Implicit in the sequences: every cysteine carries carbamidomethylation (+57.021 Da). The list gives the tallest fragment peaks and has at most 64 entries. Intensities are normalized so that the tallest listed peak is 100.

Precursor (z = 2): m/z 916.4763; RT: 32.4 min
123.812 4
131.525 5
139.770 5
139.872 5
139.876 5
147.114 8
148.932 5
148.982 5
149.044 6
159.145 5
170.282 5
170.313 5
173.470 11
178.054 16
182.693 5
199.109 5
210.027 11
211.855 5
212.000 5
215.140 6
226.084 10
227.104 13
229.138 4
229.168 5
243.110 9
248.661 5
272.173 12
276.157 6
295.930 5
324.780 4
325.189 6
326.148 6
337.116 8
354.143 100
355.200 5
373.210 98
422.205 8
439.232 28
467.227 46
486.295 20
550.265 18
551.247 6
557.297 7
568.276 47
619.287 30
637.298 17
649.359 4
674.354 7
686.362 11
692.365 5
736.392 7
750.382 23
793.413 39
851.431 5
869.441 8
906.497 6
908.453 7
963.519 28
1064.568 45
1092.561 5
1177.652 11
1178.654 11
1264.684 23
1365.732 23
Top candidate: [Gln->pyro-Glu]-QNQITSITGIGSYLPEK, probability 0.99
Modifications: cyclisation to pyroglutamate on the N-terminus
Elemental formula: C81H130N20O28
Error: +0.9 ppm
Explained intensity: 76%
Backbone bonds with an ion: 15 of 16
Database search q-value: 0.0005
Measured neutral mass: 1830.938 Da
Order not shown by the fragments: Q1-N2
Peak labels:
354.143 → b3
373.210 → y3
568.276 → b5
467.227 → b4
1064.568 → y10
793.413 → y7
439.232 → a4
963.519 → y9
750.382 → b7-H2O
1365.732 → y13
1264.684 → y12
486.295 → y4
550.265 → b5-H2O
637.298 → b6-H2O
227.104 → internal-PE
1178.654 → y11 isotope
1177.652 → y11
226.084 → b2
243.110 → internal-NQ
869.441 → b8
147.114 → y1
337.116 → b3-NH3
908.453 → b9-H2O
736.392 → y6
326.148 → a3
276.157 → y2
906.497 → y8
215.140 → internal-IT
551.247 → b5-NH3
355.200 → y3-H2O
851.431 → b8-H2O
199.109 → internal-PE-CO
649.359 → y5

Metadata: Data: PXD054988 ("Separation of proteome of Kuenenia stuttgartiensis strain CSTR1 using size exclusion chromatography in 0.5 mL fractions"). Biological source: Candidatus Kuenenia stuttgartensis. Conditions of this sample: run type: fraction series; strain: CSTR1; material: cell extract; extract: size exclusion fraction F17 (0.5 mL); fraction: F17. Proteolysis was carried out with trypsin. The peptide ions were fragmented by HCD; the mass spectrometer was Orbitrap Fusion.